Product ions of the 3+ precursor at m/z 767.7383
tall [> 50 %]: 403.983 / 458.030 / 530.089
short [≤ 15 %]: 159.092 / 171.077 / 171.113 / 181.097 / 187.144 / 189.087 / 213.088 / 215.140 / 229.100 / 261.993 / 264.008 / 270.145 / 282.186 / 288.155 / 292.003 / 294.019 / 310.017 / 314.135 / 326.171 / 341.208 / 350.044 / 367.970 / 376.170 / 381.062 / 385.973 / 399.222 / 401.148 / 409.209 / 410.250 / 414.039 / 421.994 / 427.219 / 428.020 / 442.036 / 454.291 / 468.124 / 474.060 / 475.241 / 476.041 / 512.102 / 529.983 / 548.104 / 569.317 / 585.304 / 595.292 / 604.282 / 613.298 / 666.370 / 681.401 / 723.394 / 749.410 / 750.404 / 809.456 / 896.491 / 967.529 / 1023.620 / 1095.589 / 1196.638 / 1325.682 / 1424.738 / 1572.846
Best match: STVLTPMFVETQASQGTLQTR[+6.0201]
Match probability: 0.90
Formula: C92[13C]6H163N27O34S; Error: +6.6 ppm; Matched intensity: 12%; Bonds covered: 12 of 20; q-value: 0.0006; Residues whose order the peaks leave open: S1-T2, L4-F8, G16-L18, T20-R21
Annotated peaks: y6++ = 341.208; b3-H2O = 270.145; y6 = 681.401; y8 = 896.491; y9 = 967.529; y11 = 1196.638; b3 = 288.155; y12 = 1325.682; b2 = 189.087; y7 = 809.456; b2-H2O = 171.077; y10 = 1095.589; y13 = 1424.738; y2 = 282.186; y3 = 410.250

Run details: The material is from Homo sapiens. The sample: strain: HAP1; material: cells; dose: 5 µM; time: 4 hours; extract: diGly (ubiquitin remnant) peptide enrichment. Protein cleavage by trypsin. Acquired on Q Exactive Plus with HCD.